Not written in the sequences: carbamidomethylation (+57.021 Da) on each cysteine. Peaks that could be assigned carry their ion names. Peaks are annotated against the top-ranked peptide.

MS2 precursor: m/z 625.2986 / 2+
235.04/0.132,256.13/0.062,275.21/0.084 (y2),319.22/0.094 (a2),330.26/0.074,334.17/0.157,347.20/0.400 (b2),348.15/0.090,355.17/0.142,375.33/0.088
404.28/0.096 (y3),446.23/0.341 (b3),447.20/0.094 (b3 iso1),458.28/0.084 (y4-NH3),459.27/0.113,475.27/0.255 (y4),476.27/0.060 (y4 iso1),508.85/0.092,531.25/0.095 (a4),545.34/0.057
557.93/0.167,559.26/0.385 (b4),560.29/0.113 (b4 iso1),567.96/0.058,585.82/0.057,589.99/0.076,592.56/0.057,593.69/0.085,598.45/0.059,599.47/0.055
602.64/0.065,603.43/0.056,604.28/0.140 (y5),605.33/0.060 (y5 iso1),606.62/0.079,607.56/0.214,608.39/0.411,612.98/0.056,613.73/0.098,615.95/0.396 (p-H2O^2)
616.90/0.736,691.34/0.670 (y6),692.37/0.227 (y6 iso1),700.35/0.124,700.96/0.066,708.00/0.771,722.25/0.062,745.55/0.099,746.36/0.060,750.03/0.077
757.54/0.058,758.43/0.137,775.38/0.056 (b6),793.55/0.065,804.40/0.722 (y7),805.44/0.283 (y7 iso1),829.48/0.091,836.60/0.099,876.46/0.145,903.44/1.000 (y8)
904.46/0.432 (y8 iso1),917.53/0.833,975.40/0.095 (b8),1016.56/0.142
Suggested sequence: WCVISEAEQK (secure)
Modifications: only the fixed ones
Elemental formula: C54H84N14O18S
Calculated monoisotopic mass: 1248.5809 Da
Precursor error: +1.4 ppm
Share of listed intensity explained: 50%
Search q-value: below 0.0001

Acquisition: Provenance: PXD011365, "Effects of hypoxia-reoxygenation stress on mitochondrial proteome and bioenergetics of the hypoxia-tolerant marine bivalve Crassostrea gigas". The sample was prepared from Magallana gigas. Conditions of this sample: material: gill mitochondria; extract: phosphoprotein-enriched mitochondrial proteins. Proteins were digested with trypsin. Fragments were measured at unit resolution, so match them within 0.5 m/z.